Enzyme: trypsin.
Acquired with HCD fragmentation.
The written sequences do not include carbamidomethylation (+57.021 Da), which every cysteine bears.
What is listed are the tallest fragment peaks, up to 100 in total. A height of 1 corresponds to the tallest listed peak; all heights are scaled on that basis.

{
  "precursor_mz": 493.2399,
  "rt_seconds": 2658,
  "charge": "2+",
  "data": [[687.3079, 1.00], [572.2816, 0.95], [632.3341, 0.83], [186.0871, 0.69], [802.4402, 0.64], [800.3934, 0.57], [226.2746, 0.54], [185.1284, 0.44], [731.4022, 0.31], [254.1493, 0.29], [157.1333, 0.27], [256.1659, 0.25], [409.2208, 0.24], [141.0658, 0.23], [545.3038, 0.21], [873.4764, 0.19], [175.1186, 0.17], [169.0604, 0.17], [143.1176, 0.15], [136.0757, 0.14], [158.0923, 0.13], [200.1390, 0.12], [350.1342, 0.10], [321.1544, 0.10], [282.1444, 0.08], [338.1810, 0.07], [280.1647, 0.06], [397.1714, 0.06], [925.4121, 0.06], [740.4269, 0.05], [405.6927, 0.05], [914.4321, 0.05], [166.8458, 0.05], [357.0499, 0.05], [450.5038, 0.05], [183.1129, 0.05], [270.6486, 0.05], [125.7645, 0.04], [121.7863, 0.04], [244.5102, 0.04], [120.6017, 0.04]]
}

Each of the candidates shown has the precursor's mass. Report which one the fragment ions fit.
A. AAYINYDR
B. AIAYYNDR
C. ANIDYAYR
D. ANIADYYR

Answer: C
Matched b and y ion counts: 2 for A, 4 for B, 8 for C and 6 for D.

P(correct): 0.99
Assignments: {"136.0757": "imm(Y)", "158.0923": "a(2)", "169.0604": "b(2)-NH3", "175.1186": "y(1)", "186.0871": "b(2)", "282.1444": "b(3)-NH3", "321.1544": "y(2)-NH3", "338.1810": "y(2)", "350.1342": "int(DYA)", "397.1714": "b(4)-NH3", "409.2208": "y(3)", "572.2816": "y(4)", "687.3079": "y(5)", "800.3934": "y(6)", "914.4321": "y(7)"}